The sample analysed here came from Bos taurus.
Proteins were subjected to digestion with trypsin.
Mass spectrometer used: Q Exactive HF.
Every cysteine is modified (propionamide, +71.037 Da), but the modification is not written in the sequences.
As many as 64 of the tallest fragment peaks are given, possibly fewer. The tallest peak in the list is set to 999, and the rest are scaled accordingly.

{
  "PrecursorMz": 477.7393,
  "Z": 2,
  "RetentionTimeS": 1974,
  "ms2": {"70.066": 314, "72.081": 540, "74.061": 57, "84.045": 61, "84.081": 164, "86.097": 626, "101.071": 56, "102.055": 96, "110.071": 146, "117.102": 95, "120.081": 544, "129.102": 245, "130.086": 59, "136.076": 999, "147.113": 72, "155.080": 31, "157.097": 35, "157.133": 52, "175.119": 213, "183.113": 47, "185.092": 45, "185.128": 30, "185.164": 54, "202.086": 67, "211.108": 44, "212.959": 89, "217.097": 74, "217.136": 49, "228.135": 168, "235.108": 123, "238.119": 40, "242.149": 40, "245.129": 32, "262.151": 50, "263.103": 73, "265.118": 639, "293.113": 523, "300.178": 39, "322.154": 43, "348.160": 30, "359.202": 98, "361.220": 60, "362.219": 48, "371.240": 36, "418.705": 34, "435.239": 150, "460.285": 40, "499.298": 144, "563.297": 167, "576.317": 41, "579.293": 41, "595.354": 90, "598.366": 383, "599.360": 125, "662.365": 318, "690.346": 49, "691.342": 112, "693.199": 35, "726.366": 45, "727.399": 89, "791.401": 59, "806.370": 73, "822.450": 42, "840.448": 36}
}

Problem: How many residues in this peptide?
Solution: The peptide is 7 residues long.

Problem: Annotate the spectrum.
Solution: 175.12 = y1 +R; 322.15 = y2 +M(ox); 435.24 = y3 +L; 563.30 = y4 +Q; 662.37 = y5 +V; 791.40 = y6 +E; 293.11 = b2 +YE; 371.24 = y3-64; 499.30 = y4-64; 598.37 = y5-64; 265.12 = a2; 228.14 = int VQ; 242.15 = int QL; 72.08 = Imm-V; 84.05 = Imm-E-18; 86.10 = Imm-L/I; 101.07 = Imm-Q; 102.06 = Imm-E; 136.08 = Imm-Y

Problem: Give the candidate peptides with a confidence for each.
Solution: YEVQLM(ox)R (confidence 99%)